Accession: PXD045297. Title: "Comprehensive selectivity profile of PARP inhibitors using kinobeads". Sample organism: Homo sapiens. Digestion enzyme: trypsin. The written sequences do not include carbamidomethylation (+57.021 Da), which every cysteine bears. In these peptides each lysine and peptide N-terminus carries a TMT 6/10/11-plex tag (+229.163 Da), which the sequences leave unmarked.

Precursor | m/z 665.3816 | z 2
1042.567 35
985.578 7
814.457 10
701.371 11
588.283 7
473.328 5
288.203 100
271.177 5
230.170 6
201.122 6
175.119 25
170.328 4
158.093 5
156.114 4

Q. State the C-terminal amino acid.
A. Arginine, i.e. R.

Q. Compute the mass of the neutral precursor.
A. 1328.749 Da = 2 × (m/z − 1.00728).

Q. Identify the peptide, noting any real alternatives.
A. DENILIDLR, 0.99

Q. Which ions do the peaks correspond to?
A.
mz,ion
158.093,y1-NH3
175.119,y1
230.170,cleaved tag
271.177,y2-NH3
288.203,y2
588.283,b3
701.371,b4
814.457,b5
985.578,y8
1042.567,b7

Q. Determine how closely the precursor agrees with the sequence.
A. -1.2 ppm, based on a calculated m/z of 665.3824.

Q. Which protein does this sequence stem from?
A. Serine/threonine-protein kinase pim-2 (PIM2, Q9P1W9), residues 166 to 174.

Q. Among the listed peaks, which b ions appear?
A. b3, b4, b5 and b7.

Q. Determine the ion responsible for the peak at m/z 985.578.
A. Peak at m/z 985.578, assigned y8: the last 8 residues (ENILIDLR), charge 1+.